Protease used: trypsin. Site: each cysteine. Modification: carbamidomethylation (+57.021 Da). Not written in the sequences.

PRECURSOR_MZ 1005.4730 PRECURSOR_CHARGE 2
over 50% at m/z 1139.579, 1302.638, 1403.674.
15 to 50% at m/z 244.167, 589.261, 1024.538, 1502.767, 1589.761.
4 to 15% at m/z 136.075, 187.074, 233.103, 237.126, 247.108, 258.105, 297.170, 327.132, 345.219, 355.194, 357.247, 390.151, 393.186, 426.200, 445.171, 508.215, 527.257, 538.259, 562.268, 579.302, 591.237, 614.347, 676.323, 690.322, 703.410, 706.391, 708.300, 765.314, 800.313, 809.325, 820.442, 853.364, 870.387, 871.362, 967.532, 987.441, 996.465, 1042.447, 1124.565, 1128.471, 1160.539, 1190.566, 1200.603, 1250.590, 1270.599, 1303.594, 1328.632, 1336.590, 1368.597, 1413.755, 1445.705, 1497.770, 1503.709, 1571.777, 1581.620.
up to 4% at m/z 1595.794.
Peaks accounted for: 244.17 y(2) +PK; 357.25 y(3) +I; 706.39 y(6) +TFT; 820.44 y(7) +N; 967.53 y(8) +F; 1024.54 y(9) +G; 1139.58 y(10) +D; 1302.64 y(11) +Y; 1403.67 y(12) +T; 1502.77 y(13) +V; 1589.76 y(14) +S; 258.11 b(3) +AGE; 508.22 b(5) +YS; 708.30 b(7) +VT; 871.36 b(8) +Y; 1571.78 y(14)-H2O; 589.26 b(6)-H2O; 690.32 b(7)-H2O; 853.36 b(8)-H2O; 996.47 precursor-H2O++; 136.08 imm. Y
Sequence: AGEYSVTYDGFNTFTIPK - 99%
Modified residues: none | Formula: C93H132N20O30 | Mass error: -5.2 ppm | Matched intensity: 62% | Cleavages seen: 12 of 17 | Observed mass: 2008.931 Da